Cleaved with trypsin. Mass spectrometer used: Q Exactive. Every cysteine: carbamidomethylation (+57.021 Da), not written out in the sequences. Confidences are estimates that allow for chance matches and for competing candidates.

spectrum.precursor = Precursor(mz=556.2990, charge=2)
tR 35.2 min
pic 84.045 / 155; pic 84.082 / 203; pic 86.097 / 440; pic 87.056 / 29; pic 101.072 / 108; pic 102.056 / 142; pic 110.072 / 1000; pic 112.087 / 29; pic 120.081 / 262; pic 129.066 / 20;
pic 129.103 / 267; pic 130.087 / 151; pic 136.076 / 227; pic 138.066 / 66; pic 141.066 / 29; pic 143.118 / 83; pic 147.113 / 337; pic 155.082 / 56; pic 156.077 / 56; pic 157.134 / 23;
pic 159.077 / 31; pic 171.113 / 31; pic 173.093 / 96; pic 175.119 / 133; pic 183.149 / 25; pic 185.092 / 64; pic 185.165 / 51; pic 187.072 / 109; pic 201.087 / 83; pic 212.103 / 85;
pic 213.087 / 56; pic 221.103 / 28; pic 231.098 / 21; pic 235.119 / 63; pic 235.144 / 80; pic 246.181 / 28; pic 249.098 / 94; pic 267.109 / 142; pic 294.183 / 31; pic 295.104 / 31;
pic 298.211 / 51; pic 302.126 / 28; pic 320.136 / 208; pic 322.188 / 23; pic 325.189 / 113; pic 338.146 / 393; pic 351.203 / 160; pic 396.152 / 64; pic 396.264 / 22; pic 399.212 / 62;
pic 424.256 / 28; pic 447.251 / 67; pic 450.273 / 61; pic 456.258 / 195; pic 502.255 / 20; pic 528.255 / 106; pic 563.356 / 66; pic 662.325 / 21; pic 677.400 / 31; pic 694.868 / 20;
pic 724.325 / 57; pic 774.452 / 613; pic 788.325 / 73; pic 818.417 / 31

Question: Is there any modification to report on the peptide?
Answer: None.

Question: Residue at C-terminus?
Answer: Lysine (K).

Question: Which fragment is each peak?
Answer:
147.113 → y1
294.183 → y2
351.203 → y3
450.273 → y4
563.356 → y5
677.400 → y6
774.452 → y7
456.258 → y8²⁺
201.087 → b2
338.146 → b3
662.325 → b6
818.417 → b8
129.103 → y1-H2O
130.087 → y1-NH3
320.136 → b3-H2O
173.093 → a2
212.103 → PN internal
235.119 → HP internal
249.098 → EH-H2O internal
267.109 → EH internal
325.189 → PNL internal
424.256 → PNLV internal
84.045 → Imm-E-H2O
84.082 → Imm-K-NH3
86.097 → Imm-L/I
87.056 → Imm-N
102.056 → Imm-E
110.072 → Imm-H
120.081 → Imm-F

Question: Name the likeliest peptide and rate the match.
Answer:
  AEHPNLVGFK 99%